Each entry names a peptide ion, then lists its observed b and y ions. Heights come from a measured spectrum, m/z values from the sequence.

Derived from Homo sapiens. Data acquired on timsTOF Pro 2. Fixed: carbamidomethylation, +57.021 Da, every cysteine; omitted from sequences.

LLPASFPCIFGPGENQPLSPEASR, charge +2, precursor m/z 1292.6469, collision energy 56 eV
629.37	863	b6
759.40	568	y7
856.45	870	y8
886.45	280	b8
1146.60	999	b10
1438.69	477	y14

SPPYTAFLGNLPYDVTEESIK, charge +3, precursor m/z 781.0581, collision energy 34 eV
282.14	516	b3
445.21	365	b4
546.26	455	b5
590.79	606	y10^2+
605.31	601	y5
617.29	402	b6
647.33	554	y11^2+
706.36	208	y6
764.36	719	b7
805.43	597	y7
862.94	686	y15^2+
877.45	398	b8
920.46	360	y8
934.47	227	b9
1048.51	331	b10
1079.04	147	y19^2+
1083.52	999	y9
1161.59	275	b11
1180.57	800	y10
1293.66	365	y11
1464.72	142	y13

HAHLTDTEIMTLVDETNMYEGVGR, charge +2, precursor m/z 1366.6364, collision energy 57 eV
346.16	508	b3
675.32	483	b6
905.41	500	b8
1149.54	999	b10
1250.58	403	b11
1462.74	435	b13

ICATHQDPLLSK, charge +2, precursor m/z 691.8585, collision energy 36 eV
345.16	450	b3
557.37	194	y5
583.27	999	b5
672.39	580	y6
800.45	162	y7
826.35	599	b7
923.40	518	b8
937.51	310	y8
1036.49	500	b9
1038.56	175	y9
1109.59	391	y10
1149.57	85	b10

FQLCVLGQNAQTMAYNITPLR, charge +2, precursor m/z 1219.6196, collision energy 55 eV
276.13	503	b2
385.26	648	y3
389.22	595	b3
486.30	999	y4
549.25	671	b4
599.39	473	y5
648.32	366	b5
713.43	480	y6
818.42	549	b7
876.49	907	y7
946.48	671	b8
947.53	427	y8
1179.62	427	y10

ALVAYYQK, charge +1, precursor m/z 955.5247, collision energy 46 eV
284.20	422	b3
355.23	605	b4
438.23	746	y3
518.30	647	b5
601.30	999	y4
672.34	676	y5
771.40	844	y6
809.42	563	b7

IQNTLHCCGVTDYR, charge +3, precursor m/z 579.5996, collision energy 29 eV
338.18	375	y2
453.21	805	y3
554.26	236	y4
584.24	451	y9^2+
640.78	572	y10^2+
653.33	337	y5
691.30	184	y11^2+
707.38	423	b6
710.35	326	y6
748.32	999	y12^2+
812.35	496	y13^2+
870.38	434	y7
1030.41	413	y8
1167.47	55	y9

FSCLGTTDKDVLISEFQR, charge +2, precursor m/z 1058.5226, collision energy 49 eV
450.25	580	y3
579.29	740	y4
666.32	792	y5
779.40	419	y6
882.37	557	b8
892.49	390	y7
991.56	304	y8
1224.56	792	b11
1234.68	999	y10
1349.71	385	y11
1450.72	517	b13
1551.80	396	y13

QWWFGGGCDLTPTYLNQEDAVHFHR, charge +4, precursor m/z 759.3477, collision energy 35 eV
312.18	966	y2
459.25	785	y3
501.22	344	b3
569.77	370	y9^2+
596.31	435	y4
626.79	766	y10^2+
648.29	487	b4
705.31	759	b5
762.34	804	b6
764.87	999	y12^2+
766.41	648	y6
815.39	766	y13^2+
819.36	448	b7
863.92	779	y14^2+
881.44	538	y7
914.44	720	y15^2+
1010.48	240	y8
1094.41	311	b9
1138.54	396	y9
1165.53	889	y20^2+
1207.50	785	b10
1252.58	441	y10

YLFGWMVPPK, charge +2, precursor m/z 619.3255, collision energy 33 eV
244.17	498	y2
277.15	408	b2
341.22	573	y3
424.22	303	b3
440.29	419	y4
481.24	385	b4
571.33	262	y5
814.43	180	y7
897.43	187	b7
961.50	999	y8
1091.54	303	b9

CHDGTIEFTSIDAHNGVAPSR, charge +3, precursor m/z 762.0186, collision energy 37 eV
298.10	422	b2
359.20	661	y3
407.16	349	b7^2+
413.12	345	b3
419.22	470	y8^2+
430.24	529	y4
454.74	496	y9^2+
512.25	364	y10^2+
529.31	228	y5
568.79	154	y11^2+
571.19	180	b5
586.33	404	y6
612.31	202	y12^2+
684.28	430	b6
700.37	999	y7
736.37	452	y14^2+
800.89	382	y15^2+
813.32	800	b7
837.43	264	y8
857.43	588	y16^2+
908.47	345	y9
927.91	371	b17^2+
993.98	224	y19^2+
1023.50	367	y10
1061.44	253	b9
1136.58	176	y11
1148.47	272	b10
1223.61	198	y12
1447.62	103	b13
1600.77	110	y15

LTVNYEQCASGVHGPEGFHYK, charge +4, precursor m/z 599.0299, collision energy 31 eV
215.14	769	b2
310.18	240	y2
314.21	275	b3
428.25	375	b4
536.25	699	y9^2+
591.31	310	b5
614.30	824	y11^2+
651.32	425	y5
657.81	380	y12^2+
693.33	799	y13^2+
773.35	999	y14^2+
848.41	380	b7
877.42	485	y7
934.44	210	y8
1170.57	230	y10
1314.62	205	y12

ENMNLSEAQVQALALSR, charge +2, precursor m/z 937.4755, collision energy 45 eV
375.13	28	b3
375.24	192	y3
446.27	540	y4
489.18	459	b4
559.36	285	y5
602.26	220	b5
630.39	999	y6
689.29	428	b6
758.45	282	y7
818.33	524	b7
857.52	267	y8
889.37	350	b8
985.58	245	y9
1017.43	90	b9
1056.62	189	y10
1116.50	220	b10
1185.66	161	y11
1272.69	422	y12
1499.82	96	y14